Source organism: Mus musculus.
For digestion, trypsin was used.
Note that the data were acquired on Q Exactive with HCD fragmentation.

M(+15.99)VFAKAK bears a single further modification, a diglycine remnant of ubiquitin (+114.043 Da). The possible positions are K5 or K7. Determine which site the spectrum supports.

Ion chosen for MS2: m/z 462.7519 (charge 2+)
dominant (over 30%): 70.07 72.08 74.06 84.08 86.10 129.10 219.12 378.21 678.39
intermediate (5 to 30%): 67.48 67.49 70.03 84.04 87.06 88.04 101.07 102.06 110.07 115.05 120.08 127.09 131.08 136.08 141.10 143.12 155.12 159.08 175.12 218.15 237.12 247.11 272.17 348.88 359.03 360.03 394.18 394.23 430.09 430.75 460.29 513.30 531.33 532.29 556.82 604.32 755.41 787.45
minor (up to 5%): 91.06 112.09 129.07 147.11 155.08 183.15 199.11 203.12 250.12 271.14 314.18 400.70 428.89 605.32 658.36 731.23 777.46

The modified site is K5, giving M(+15.99)VFAK(+114.04)AK. y1 at 147.11 and y2 at 218.15 can be explained by K5 but not by K7.

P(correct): 99%
Marked peaks: 72.08 imm(V) | 84.08 imm(K-NH3) | 120.08 imm(F) | 129.10 y1-H2O | 147.11 y1 | 218.15 y2 | 219.12 a2 | 247.11 b2 | 394.18 b3 | 430.75 parent-CH4SO²⁺ | 460.29 y3 | 531.33 y4 | 532.29 int(FAK(+114.04)A) | 678.39 y5 | 777.46 y6